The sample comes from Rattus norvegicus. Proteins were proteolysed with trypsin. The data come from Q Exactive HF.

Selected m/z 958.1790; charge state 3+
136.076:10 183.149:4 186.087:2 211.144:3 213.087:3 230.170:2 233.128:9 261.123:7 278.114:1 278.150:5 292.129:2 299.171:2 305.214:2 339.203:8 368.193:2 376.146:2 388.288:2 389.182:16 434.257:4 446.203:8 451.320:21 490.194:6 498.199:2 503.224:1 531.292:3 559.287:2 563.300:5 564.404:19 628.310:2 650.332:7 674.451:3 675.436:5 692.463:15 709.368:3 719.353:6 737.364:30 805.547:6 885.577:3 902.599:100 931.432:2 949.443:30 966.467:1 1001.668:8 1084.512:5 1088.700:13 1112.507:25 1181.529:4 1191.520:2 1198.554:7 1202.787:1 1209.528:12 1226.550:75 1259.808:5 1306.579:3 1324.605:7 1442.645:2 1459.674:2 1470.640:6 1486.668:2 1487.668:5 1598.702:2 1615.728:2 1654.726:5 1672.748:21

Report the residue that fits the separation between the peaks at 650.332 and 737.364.
Here the gap is 87.032, a match for serine (S) with its residue mass of 87.032.

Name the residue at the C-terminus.
That is lysine (K).

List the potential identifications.
[TMTpro]-EESSPDYNPYQGISVPLQLK[TMTpro] (0.99)

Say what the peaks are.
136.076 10 Imm-Y
183.149 4 internal PL-CO
186.087 2 internal QG
211.144 3 internal PL
213.087 3 internal PD
230.170 2 unassigned
233.128 9 internal PY-CO
261.123 7 internal PY
278.114 1 internal YN
278.150 5 unassigned
292.129 2 internal YQ
299.171 2 internal QGI
305.214 2 cleaved tag
339.203 8 internal PLQ
368.193 2 unassigned
376.146 2 unassigned
388.288 2 unassigned
389.182 16 internal PYQ
434.257 4 b_1
446.203 8 internal PYQG
451.320 21 y_1
490.194 6 internal PDYN
498.199 2 unassigned
503.224 1 internal NPYQ
531.292 3 unassigned
559.287 2 internal PYQGI
563.300 5 b_2
564.404 19 y_2
628.310 2 unassigned
650.332 7 b_3
674.451 3 y_3-H2O
675.436 5 y_3-NH3
692.463 15 y_3
709.368 3 a_4
719.353 6 b_4-H2O
737.364 30 b_4
805.547 6 y_4
885.577 3 y_5-NH3
902.599 100 y_5
931.432 2 b_6-H2O
949.443 30 b_6
966.467 1 unassigned
1001.668 8 y_6
1084.512 5 a_7
1088.700 13 y_7
1112.507 25 b_7
1181.529 4 unassigned
1191.520 2 unassigned
1198.554 7 a_8
1202.787 1 unassigned
1209.528 12 b_8-NH3
1226.550 75 b_8
1259.808 5 unassigned
1306.579 3 b_9-NH3
1324.605 7 unassigned
1442.645 2 unassigned
1459.674 2 unassigned
1470.640 6 unassigned
1486.668 2 b_10
1487.668 5 unassigned
1598.702 2 unassigned
1615.728 2 unassigned
1654.726 5 b_12-NH3
1672.748 21 unassigned

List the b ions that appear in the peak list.
b1, b2, b3, b4, b6, b7, b8 and b10.